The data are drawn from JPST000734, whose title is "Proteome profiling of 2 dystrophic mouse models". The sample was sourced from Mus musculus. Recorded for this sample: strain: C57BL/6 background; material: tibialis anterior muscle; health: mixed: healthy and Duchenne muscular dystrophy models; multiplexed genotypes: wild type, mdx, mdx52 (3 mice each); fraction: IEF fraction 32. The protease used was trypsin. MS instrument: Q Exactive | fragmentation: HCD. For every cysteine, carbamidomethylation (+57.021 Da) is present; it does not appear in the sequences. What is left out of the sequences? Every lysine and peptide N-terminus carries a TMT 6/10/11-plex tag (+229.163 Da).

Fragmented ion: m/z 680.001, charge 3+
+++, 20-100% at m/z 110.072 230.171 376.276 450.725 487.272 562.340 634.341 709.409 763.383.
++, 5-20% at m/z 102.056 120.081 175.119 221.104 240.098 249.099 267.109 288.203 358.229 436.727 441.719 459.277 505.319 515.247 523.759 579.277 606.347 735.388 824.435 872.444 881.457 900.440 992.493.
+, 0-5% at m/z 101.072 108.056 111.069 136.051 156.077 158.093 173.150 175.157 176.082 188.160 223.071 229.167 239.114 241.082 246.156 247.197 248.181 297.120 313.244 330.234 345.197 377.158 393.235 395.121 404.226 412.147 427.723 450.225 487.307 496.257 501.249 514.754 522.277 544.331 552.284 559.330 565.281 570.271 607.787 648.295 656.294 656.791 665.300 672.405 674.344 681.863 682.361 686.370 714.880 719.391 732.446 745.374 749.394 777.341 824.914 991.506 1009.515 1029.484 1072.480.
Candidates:
1) QEFEHEQGDFGEK | 99%
Elemental formula: C84[13C]8H134N20[15N]2O30
Calculated monoisotopic mass: 2036.9845 Da
Protein: Laminin subunit alpha-4 (Lama4, P97927)
Species: Mus musculus
Observed mass: 2036.981 Da
Residues whose order the peaks leave open: none
Annotation:
imm(H)	110.072
b4	763.383
b5^2+	450.725
tag ion	230.171
b2	487.272
y1	376.276
y3	562.340
y4	709.409
b3	634.341
a4	735.388
imm(F)	120.081
y6	881.457
b6^2+	515.247
int. EH	267.109
b1	358.229
y2	505.319
int. EH-H2O	249.099
b5	900.440
a3	606.347
y5	824.435
y7-NH3	992.493
imm(E)	102.056
a5	872.444
b5-H2O^2+	441.719
b7^2+	579.277
a2	459.277
b9^2+	665.300
a1	330.234
int. EH-CO	239.114
y7	1009.515
b6	1029.484
y7-H2O	991.506
y2-H2O	487.307
b9-NH3^2+	656.791
imm(Q)	101.072
b7-H2O^2+	570.271
y7-H2O^2+	496.257
b8^2+	607.787
b9-H2O^2+	656.294
y3-H2O	544.331
b4-H2O	745.374